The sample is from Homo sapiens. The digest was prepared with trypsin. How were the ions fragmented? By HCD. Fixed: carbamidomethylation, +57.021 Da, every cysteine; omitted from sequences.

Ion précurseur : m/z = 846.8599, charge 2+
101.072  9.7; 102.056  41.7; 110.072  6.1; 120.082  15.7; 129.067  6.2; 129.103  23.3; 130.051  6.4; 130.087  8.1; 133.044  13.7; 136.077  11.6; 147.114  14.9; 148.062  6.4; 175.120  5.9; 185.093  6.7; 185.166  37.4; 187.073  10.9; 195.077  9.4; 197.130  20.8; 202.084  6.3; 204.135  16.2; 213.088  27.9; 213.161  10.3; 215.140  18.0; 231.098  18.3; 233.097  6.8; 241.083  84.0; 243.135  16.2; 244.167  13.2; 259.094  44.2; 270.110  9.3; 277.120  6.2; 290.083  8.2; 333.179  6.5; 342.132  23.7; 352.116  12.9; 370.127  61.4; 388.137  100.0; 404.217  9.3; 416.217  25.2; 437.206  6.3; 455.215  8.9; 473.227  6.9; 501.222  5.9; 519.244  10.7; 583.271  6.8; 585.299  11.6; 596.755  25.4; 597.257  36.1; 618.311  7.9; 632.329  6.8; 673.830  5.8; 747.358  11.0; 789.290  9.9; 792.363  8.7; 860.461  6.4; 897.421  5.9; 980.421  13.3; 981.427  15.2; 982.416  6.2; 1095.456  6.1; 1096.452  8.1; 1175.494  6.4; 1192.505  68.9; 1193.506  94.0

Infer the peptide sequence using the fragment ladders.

Since the precursor at m/z 846.8599 has charge 2+, its neutral mass is 1691.705 Da.

Stepping through the y ions from the C-terminus, beginning from water plus a proton (19.018):
y1 147.114: +128.096 = K
y2 204.135: +57.021 = G
y3 333.179: +129.044 = E
y4 404.217: +71.038 = A
y5 519.244: +115.027 = D
y6 632.329: +113.085 = L/I
y7 792.363: +160.034 = C(+57.02)
y9 980.421: +188.058 = a gap that could be G + M
y10 1095.456: +115.035 = D
y11 1192.505: +97.049 = P
From the last y ion to the intact peptide (MH+): 500.21 = a gap (residues unknown)

Here is the b series, read from the N-terminus and starting from a proton (1.007):
b2 259.094: +258.087 = possibly E + E
b3 388.137: +129.043 = possibly E
b4 501.222: +113.085 = L/I

What the steps support is (258.087 Da)(129.043 Da)LPD(188.058 Da)CLDAEGK; they leave the rest open. L is written for L/I.

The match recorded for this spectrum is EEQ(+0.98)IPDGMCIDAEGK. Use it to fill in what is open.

Gap 258.087 -> EE (258.085)
Gap 129.043 -> Q(+0.98) (129.043)
Gap 188.058 -> GM (188.062)
Whole peptide: calculated 1691.702 Da, measured 1691.705.

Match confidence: 90%
Assignments:
  388.137 b(3)
  1193.506 y(11) 13C
  241.083 b(2)-H2O
  1192.505 y(11)
  370.127 b(3)-H2O
  259.094 b(2)
  102.056 a(1)
  597.257 y(11)^2 13C
  213.088 PD internal
  596.755 y(11)^2
  129.103 y(1)-H2O
  231.098 a(2)
  215.140 Q(+0.98)I-CO internal
  243.135 Q(+0.98)I internal
  204.135 y(2)
  981.427 y(9) 13C
  147.114 y(1)
  133.044 C(cam) immonium
  980.421 y(9)
  187.073 DA internal
  519.244 y(5)
  270.110 PDG internal
  404.217 y(4)
  455.215 Q(+0.98)IPD internal
  792.363 y(7)
  1096.452 y(10) 13C
  130.087 y(1)-NH3
  473.227 a(4)
  632.329 y(6)
  185.093 PD-CO internal
  333.179 y(3)
  1095.456 y(10)
  501.222 b(4)